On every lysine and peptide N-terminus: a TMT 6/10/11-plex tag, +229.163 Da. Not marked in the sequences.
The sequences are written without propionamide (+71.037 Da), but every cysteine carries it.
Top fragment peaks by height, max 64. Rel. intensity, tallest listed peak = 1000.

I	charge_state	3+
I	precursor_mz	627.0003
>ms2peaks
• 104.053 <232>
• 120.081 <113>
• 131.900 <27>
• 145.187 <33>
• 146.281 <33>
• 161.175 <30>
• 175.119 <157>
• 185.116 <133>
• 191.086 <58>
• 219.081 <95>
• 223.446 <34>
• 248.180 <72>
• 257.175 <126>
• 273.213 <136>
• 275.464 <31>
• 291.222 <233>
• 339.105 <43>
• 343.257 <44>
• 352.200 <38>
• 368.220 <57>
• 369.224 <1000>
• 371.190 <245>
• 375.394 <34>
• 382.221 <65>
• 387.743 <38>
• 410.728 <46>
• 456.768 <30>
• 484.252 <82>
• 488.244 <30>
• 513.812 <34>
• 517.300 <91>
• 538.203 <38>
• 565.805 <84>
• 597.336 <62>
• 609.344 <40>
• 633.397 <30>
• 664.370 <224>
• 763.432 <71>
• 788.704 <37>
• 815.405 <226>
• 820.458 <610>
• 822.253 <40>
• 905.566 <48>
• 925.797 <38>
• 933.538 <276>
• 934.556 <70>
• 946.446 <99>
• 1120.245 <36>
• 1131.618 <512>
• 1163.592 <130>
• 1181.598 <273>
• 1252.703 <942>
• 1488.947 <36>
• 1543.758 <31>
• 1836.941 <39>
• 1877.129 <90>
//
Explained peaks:
* 175.119 = y1
* 369.224 = y3
* 185.116 = y3 2+
* 484.252 = y4
* 597.336 = y5
* 815.405 = y7
* 946.446 = y8
* 343.257 = b1
* 517.300 = b2
* 664.370 = b3
* 763.432 = b4
* 820.458 = b5
* 933.538 = b6
* 352.200 = y3-NH3
* 191.086 = internal MS-CO
* 219.081 = internal MS
* 104.053 = Imm-M
* 120.081 = Imm-F
Candidate: LCFVGLMSMIDPPR (confident, 99%)
Modifications: only the fixed ones
Precursor error: +1.2 ppm
Cleavages seen: 11 of 13
Neutral mass: 1877.979 Da

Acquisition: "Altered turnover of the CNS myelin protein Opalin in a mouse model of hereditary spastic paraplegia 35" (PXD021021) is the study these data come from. Origin (species): Mus musculus. Conditions of this sample: material: brain myelin; mixed conditions: wild type and FA2H knockout at 6, 13 and 17 months. Protease used: trypsin. Acquisition instrument: LTQ Orbitrap Velos. Processing: isotope clusters collapsed and converted to charge 1; other peaks left as measured.